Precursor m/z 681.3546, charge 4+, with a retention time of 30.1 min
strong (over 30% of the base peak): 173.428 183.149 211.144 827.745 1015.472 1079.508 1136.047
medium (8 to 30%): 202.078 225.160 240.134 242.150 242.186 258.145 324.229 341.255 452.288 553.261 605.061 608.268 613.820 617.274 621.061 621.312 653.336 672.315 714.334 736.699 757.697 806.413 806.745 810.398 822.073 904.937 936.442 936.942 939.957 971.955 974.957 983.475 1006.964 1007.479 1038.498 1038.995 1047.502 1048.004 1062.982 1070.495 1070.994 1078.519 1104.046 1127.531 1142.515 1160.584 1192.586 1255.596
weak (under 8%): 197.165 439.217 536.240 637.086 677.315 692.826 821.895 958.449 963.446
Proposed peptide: IKPLLQSAETEKELANM(ox)KENYEK (prob. 99%)
Mods: oxidation on M17; Molecular formula: C118H196N30O41S; Calculated monoisotopic mass: 2721.3895 Da; Precursor error: -0.1 ppm; Intensity explained: 54%; Stretches of unproven order: I1-K2, E9-K12, N16-M17, K18-E19, Y21-K23
What each peak is: y3 439.217, y4 553.261, y6 810.398, y8^2+ 536.240, y9 1142.515, y10 1255.596, y11^2+ 692.826, y15^2+ 936.442, y16^2+ 971.955, y17^2+ 1015.472, y17^3+ 677.315, y18^2+ 1079.508, y19^2+ 1136.047, y19^3+ 757.697, y20^2+ 1192.586, y21^3+ 827.745, y21^4+ 621.061, b2 242.186, y2-H2O 258.145, y8-CH4SO 1007.479, y9-CH4SO 1078.519, y16-CH4SO^2+ 939.957, y16-NH3^2+ 963.446, y17-CH4SO^2+ 983.475, y17-NH3^2+ 1006.964, y18-CH4SO^2+ 1047.502, y18-H2O^2+ 1070.495, y18-NH3^2+ 1070.994, y19-CH4SO^2+ 1104.046, y19-NH3^2+ 1127.531, y20-CH4SO^2+ 1160.584, b2-NH3 225.160, internal-PLL 324.229, internal-PLLQ 452.288, y21^4+ 13C 621.312, y15^2+ 13C 936.942, y18-CH4SO^2+ 13C 1048.004

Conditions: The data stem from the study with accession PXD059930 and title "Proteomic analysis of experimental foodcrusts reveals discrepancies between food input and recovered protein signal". Proteins were cut into peptides with trypsin. Which instrument and fragmentation? Orbitrap Fusion and HCD.